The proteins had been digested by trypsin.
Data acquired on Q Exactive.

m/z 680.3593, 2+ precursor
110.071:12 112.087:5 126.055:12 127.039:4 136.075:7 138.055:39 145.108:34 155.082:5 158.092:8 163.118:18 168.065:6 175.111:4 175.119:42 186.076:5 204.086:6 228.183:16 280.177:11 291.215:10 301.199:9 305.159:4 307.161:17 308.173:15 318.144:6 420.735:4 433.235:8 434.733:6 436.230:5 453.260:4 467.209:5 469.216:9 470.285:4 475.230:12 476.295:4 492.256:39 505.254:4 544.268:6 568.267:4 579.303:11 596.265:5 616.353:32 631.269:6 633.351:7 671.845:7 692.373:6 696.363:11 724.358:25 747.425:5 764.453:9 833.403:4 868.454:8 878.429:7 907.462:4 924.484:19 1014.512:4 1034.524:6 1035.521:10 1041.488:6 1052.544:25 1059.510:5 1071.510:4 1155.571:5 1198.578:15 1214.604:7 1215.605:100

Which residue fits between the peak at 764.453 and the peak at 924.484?
The residue mass of cysteine (C) with carbamidomethylation is 160.031, which matches the gap of 160.031.

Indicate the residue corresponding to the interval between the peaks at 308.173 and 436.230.
Taking the difference yields 128.057, in agreement with glutamine (Q), residue mass 128.059.

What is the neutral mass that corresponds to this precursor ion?
1358.704 Da = 2 × (m/z − 1.00728).

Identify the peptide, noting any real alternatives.
[iTRAQ4plex]-YQC[Carbamidomethyl]K[iTRAQ4plex]PGYR, 99%

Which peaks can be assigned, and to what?
175.119: y1 | 492.256: y4 | 145.108: whole tag | 1052.544: y7 | 924.484: y6 | 308.173: b1 | 475.230: y4-NH3 | 280.177: a1 | 1035.521: y7-NH3 | 764.453: y5 | 158.092: y1-NH3 | 868.454: b4 | 671.845: prec-NH3²⁺ | 136.075: imm Y | 434.733: b4²⁺ | 318.144: internal PGY | 112.087: imm R-NH3 | 747.425: y5-NH3 | 436.230: b2 | 596.265: b3 | 568.267: a3 | 907.462: y6-NH3

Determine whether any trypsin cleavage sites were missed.
There are none.